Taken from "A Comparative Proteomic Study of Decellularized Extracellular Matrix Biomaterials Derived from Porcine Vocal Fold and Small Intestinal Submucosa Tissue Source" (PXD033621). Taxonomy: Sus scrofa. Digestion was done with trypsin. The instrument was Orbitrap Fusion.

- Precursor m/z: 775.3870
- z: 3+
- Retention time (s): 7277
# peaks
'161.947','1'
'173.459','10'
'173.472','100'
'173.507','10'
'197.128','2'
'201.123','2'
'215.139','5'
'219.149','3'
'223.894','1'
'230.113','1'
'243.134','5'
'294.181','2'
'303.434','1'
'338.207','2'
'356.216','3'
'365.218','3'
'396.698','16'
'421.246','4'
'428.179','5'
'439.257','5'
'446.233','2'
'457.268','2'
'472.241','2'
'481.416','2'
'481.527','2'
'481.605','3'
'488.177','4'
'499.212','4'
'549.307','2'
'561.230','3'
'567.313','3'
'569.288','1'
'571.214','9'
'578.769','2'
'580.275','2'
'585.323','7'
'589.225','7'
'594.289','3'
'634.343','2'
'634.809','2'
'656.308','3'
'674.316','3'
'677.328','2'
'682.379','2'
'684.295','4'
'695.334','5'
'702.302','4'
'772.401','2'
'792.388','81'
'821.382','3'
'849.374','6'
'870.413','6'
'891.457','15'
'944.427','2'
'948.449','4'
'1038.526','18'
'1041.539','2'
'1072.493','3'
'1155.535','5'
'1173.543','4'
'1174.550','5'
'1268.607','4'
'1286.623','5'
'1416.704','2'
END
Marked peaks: 294.181 y2, 365.218 y3, 594.289 y5, 695.334 y6, 792.388 y7, 396.698 y7^2, 891.457 y8, 446.233 y8^2, 1038.526 y9, 870.413 y15^2, 243.134 b2, 356.216 b3, 457.268 b4, 585.323 b5, 682.379 b6, 1072.493 b9, 1173.543 b10, 1286.623 b11, 677.328 y6-H2O, 338.207 b3-H2O, 439.257 b4-H2O, 567.313 b5-H2O, 1155.535 b10-H2O, 1268.607 b11-H2O, 215.139 a2, 197.128 internal-VP, 230.113 internal-TQ, 428.179 internal-PTND, 488.177 internal-PGDW[Dioxidation], 499.212 internal-PTNDA, 580.275 internal-W[Dioxidation]TLF, 589.225 internal-PGDW[Dioxidation]T, 1174.550 b10 iso1
Possible identities:
1) ELLTQPGDW[Dioxidation]TLFVPTNDAFK, probability 0.85
2) none of these, probability 0.15
Modifications: dioxidation on W9; Elemental formula: C107H158N24O34; Monoisotopic mass: 2323.1372 Da; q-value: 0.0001; Residues whose order the peaks leave open: E1-L2, G7-W9, N16-D17, F19-K20